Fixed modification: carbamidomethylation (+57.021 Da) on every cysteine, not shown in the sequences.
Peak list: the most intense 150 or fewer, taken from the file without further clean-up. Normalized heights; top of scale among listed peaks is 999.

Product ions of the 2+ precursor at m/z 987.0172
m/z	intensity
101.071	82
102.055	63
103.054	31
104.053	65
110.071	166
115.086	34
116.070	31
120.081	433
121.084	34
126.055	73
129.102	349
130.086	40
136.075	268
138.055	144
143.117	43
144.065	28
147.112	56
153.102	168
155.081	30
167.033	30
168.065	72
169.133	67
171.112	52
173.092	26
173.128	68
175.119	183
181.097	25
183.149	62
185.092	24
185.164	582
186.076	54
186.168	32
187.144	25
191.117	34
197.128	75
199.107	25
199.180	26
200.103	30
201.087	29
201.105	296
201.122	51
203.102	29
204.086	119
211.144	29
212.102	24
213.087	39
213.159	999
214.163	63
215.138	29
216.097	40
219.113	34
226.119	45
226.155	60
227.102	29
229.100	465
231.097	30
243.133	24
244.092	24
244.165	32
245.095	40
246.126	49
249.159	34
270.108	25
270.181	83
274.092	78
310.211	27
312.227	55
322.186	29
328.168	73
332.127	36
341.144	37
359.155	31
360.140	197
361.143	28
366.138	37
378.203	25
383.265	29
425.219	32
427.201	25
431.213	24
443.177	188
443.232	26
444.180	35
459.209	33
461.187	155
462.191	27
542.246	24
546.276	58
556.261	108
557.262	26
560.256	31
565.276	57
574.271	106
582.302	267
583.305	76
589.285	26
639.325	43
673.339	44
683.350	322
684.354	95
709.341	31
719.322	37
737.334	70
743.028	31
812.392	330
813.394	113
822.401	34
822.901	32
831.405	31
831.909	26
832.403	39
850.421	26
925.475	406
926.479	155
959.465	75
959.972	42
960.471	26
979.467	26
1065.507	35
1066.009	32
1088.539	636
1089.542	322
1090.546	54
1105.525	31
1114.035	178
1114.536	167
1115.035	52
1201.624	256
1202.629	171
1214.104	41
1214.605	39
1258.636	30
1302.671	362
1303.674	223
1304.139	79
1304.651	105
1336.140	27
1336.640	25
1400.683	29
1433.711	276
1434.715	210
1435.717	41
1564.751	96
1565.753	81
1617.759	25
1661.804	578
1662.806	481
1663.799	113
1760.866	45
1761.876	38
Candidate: VIVPMMTLYLETPYFR
Probability correct: 99%
Chemical formula: C94H145N19O23S2
Calculated monoisotopic mass: 1972.0202 Da
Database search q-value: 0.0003
Precursor neutral mass: 1972.020 Da
Assigned peaks: 175.119 y1, 322.186 y2, 582.302 y4, 683.350 y5, 812.392 y6, 925.475 y7, 1088.539 y8, 1201.624 y9, 1302.671 y10, 1433.711 y11, 1564.751 y12, 1661.804 y13, 831.405 y13 2+, 1760.866 y14, 213.159 b2, 312.227 b3, 565.276 y4-NH3, 822.401 y13-H2O 2+, 185.164 a2, 169.133 int(VP-CO), 171.112 int(TP-CO), 181.097 int(TP-H2O), 187.144 int(TL-CO), 197.128 int(VP), 199.107 int(TP), 201.105 int(PM-CO), 203.102 int(ET-CO), 213.087 int(ET-H2O), 215.138 int(TL), 229.100 int(PM), 231.097 int(ET), 243.133 int(LE), 310.211 int(IVP), 328.168 int(VPM), 360.140 int(PMM), 378.203 int(TLY), 459.209 int(VPMM), 461.187 int(PMMT), 574.271 int(PMMTL), 737.334 int(PMMTLY), 102.055 imm E, 104.053 imm M, 120.081 imm F, 136.075 imm Y, 121.084 imm F 13C, 186.168 a2 13C, 214.163 b2 13C, 361.143 int(PMM) 13C, 462.191 int(PMMT) 13C, 583.305 y4 13C, 684.354 y5 13C, 813.394 y6 13C, 822.901 y13-H2O 2+ 13C, 831.909 y13 2+ 13C, 832.403 y13 2+ 13C2, 926.479 y7 13C, 1089.542 y8 13C, 1090.546 y8 13C2, 1202.629 y9 13C, 1303.674 y10 13C, 1434.715 y11 13C, 1435.717 y11 13C2, 1565.753 y12 13C, 1662.806 y13 13C, 1663.799 y13 13C2, 1761.876 y14 13C

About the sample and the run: Proteins were cut into peptides with trypsin. Mass spectrometer: Q Exactive HF-X.